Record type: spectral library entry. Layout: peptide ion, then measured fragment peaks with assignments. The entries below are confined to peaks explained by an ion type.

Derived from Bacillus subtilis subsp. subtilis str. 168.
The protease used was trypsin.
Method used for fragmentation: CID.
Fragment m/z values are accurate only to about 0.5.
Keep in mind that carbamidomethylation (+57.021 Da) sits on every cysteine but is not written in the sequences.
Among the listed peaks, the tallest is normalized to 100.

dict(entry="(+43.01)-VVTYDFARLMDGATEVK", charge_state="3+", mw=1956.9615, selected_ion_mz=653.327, peaks=[(343.23, 4.4, "b3+"), (476.43, 4.3, "y4+"), (488.34, 4.9, "b4-H2O+"), (498.26, 17.4, "b8++"), (555.09, 12.3, "b9++"), (560.55, 7.4, "y10++"), (595.89, 4.1, "y11++"), (604.38, 14.0, "y6+"), (620.49, 9.0, "b10++"), (719.43, 36.9, "y7+"), (720.45, 8.0, "y7+ M+1"), (727.20, 37.6, "y13++"), (742.18, 6.1, "b13++"), (768.35, 5.4, "b6+"), (808.65, 40.4, "y14++"), (850.25, 15.3, "y15-H2O++ or y8+"), (859.19, 100.0, "y15++"), (906.53, 13.4, "b16++"), (908.77, 64.9, "y16++"), (963.62, 9.5, "y9+"), (995.61, 6.4, "b8+"), (1108.69, 11.7, "b9+"), (1109.73, 5.6, "b9+ M+1")])
Confidence: fairly confident